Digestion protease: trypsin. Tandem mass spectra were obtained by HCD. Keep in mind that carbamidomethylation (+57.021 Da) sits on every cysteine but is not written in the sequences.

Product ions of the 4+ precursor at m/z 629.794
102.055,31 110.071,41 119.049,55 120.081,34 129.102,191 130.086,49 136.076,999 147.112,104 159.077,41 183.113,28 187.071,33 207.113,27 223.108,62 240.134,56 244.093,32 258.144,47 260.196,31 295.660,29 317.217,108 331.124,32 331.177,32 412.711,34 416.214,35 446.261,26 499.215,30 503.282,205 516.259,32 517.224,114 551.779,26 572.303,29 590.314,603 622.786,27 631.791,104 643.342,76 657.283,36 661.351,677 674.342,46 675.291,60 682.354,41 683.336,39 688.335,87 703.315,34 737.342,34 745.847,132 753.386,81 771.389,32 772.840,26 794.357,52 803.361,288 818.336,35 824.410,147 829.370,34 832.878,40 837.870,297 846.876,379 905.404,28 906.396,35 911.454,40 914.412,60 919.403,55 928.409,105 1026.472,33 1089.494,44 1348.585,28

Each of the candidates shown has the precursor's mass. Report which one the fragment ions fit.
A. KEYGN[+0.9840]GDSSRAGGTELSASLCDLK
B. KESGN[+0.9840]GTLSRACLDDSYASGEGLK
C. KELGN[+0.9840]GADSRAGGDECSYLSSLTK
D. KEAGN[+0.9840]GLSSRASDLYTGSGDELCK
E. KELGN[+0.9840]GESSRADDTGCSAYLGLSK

KESGN[+0.9840]GTLSRACLDDSYASGEGLK, choice B.

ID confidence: 95%
Peak annotations: 136.076 -> Imm-Y, 661.351 -> y7, 590.314 -> y6, 846.876 -> b16++, 837.870 -> b16-H2O++, 803.361 -> b15++, 503.282 -> y5, 129.102 -> y1-H2O, 824.410 -> y8, 745.847 -> b14++, 517.224 -> b5, 317.217 -> y3, 928.409 -> b17++, 147.112 -> y1, 631.791 -> b12++, 688.335 -> b13++, 643.342 -> y7-H2O, 675.291 -> b7, 240.134 -> b2-H2O, 919.403 -> b17-H2O++, 794.357 -> b15-H2O++, 130.086 -> y1-NH3, 258.144 -> b2, 159.077 -> internal GT, 911.454 -> y9, 657.283 -> b7-H2O, 412.711 -> y8++, 187.071 -> internal GE, 1026.472 -> y10, 244.093 -> internal GEG, 331.177 -> y7++, 331.124 -> internal GN[+0.9840]GT, 516.259 -> b10++, 260.196 -> y2, 102.055 -> Imm-E, 499.215 -> b5-H2O, 295.660 -> y6++, 572.303 -> y6-H2O, 622.786 -> b12-H2O++, 551.779 -> b11++, 446.261 -> y4